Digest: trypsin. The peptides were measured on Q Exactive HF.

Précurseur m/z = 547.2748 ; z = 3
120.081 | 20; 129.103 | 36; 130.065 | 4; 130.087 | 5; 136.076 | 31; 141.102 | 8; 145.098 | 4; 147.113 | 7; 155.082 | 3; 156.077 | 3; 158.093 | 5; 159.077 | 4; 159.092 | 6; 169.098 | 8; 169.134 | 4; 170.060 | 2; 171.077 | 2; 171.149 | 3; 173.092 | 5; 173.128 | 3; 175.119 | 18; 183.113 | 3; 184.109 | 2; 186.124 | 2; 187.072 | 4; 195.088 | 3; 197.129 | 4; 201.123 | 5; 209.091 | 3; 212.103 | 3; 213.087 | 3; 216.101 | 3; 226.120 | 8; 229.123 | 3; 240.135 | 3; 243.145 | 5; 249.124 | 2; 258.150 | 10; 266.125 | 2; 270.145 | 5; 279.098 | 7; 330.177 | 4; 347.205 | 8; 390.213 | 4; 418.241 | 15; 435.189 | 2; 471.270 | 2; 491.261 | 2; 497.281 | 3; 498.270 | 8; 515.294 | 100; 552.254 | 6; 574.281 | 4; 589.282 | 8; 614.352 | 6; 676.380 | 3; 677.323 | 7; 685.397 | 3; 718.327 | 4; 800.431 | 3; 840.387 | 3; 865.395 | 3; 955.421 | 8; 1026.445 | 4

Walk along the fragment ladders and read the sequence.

Precursor (3+) at m/z 547.2748: neutral mass 1638.803 Da.

For the y series, read from the C-terminus and start from water plus a proton (19.018):
y1 175.119: +156.101 = R
y3 347.205: +172.086 = a gap, perhaps A + T
y4 418.241: +71.036 = A
y5 515.294: +97.053 = P
y7 685.397: +170.103 = a gap, perhaps A + V, or G + L/I
y8 800.431: +115.034 = D
MH+ - last y ion: 839.38 = a gap of unknown composition

b ladder as read from the N-terminus, with a proton (1.007) as the base:
b2 243.145: +242.138 = a gap, perhaps E + L/I, or K + N
b3 390.213: +147.068 = F
b4 491.261: +101.048 = T
b 677.323: +186.062 = a gap, perhaps W, or A + D, or E + G
b 840.387: +163.064 = Y
b 955.421: +115.034 = D
b 1026.445: +71.024 = A

The complement of y 515.294 lies 99.08 from b 1026.445: V

Combined: [242.138]FT[186.062]YDAVPA[172.086]R. These steps give only the mass of each gap.

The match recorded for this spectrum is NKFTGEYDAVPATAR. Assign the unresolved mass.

242.138 Da is NK, whose residues add up to 242.138.
186.062 Da is GE, whose residues add up to 186.064.
172.086 Da is TA, whose residues add up to 172.085.
Calculated mass 1638.800 Da; observed 1638.803 Da.

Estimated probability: 0.99
Peak identities: 120.08 = Imm-F | 136.08 = Imm-Y | 141.10 = internal PA-28 | 145.10 = internal AT-28 | 155.08 = internal AT-18 | 158.09 = y1-17 | 159.08 = internal TG | 169.10 = internal PA | 169.13 = internal VP-28 | 173.09 = internal AT | 175.12 = y1 | 187.07 = internal GE | 197.13 = internal VP | 226.12 = b2-17 | 243.15 = b2 | 249.12 = internal FT | 258.15 = y5^2 | 270.15 = internal PAT | 279.10 = internal YD | 330.18 = y3-17 | 347.21 = y3 | 390.21 = b3 | 418.24 = y4 | 435.19 = internal FTGE | 491.26 = b4 | 497.28 = y5-18 | 498.27 = y5-17 | 515.29 = y5 | 677.32 = b6 | 685.40 = y7 | 800.43 = y8 | 840.39 = b7 | 955.42 = b8 | 1026.45 = b9